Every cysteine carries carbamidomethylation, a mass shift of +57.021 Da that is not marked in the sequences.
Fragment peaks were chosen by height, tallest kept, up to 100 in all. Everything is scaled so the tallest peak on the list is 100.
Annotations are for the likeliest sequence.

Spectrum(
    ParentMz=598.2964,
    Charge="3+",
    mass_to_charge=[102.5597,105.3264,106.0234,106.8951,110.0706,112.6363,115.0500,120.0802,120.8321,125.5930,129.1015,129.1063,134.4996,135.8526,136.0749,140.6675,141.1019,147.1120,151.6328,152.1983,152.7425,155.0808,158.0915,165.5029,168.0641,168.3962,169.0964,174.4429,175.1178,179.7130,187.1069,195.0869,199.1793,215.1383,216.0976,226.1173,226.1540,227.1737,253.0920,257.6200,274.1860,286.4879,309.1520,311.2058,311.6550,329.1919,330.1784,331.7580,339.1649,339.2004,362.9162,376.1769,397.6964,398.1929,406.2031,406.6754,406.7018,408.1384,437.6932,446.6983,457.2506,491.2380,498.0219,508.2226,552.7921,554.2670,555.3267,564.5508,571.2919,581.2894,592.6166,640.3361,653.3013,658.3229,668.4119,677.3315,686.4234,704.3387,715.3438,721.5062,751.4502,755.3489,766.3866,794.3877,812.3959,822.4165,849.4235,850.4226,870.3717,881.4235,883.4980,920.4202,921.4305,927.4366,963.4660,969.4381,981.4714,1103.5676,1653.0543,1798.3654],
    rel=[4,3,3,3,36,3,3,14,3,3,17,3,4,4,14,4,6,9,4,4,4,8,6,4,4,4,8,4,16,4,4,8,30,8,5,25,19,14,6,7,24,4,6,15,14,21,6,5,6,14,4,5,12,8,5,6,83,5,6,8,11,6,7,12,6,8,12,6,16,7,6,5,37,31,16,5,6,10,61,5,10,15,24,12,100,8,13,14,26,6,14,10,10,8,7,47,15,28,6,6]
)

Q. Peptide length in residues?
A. Residues: 16.

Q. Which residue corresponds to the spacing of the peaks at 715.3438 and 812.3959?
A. The distance between the peaks is 97.0521, which fits the residue mass of proline (P), 97.0528.

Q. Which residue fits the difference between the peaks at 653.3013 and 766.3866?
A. Observed 113.0853, residue mass 113.0841, matched to leucine or isoleucine (L/I).

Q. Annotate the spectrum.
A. 120.0802 -> F immonium, 155.0808 -> internal-PG, 158.0915 -> y1-NH3, 175.1178 -> y1, 199.1793 -> internal-LI-CO, 215.1383 -> internal-IT, 216.0976 -> internal-TN, 226.1540 -> b2, 227.1737 -> internal-LI, 329.1919 -> y3, 397.6964 -> y8-H2O(2+), 398.1929 -> y8-NH3(2+), 406.7018 -> y8(2+), 457.2506 -> y4, 491.2380 -> b8(2+), 554.2670 -> y5-NH3, 555.3267 -> b5-H3PO4, 571.2919 -> y5, 592.6166 -> precursor-NH3(3+), 653.3013 -> b5, 658.3229 -> y6, 668.4119 -> b6-H3PO4, 715.3438 -> y7, 766.3866 -> b6, 794.3877 -> y8-H2O, 812.3959 -> y8, 849.4235 -> b7-H2O, 850.4226 -> b7-H2O M+1, 883.4980 -> b8-H3PO4, 963.4660 -> b8-H2O, 981.4714 -> b8

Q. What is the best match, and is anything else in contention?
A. KPS[Phospho]FLITNPGSNQGPR, probability 99%

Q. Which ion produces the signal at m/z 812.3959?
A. The ion observed at m/z 812.3959 is y8. It represents the last 8 residues (PGSNQGPR), charge 1+.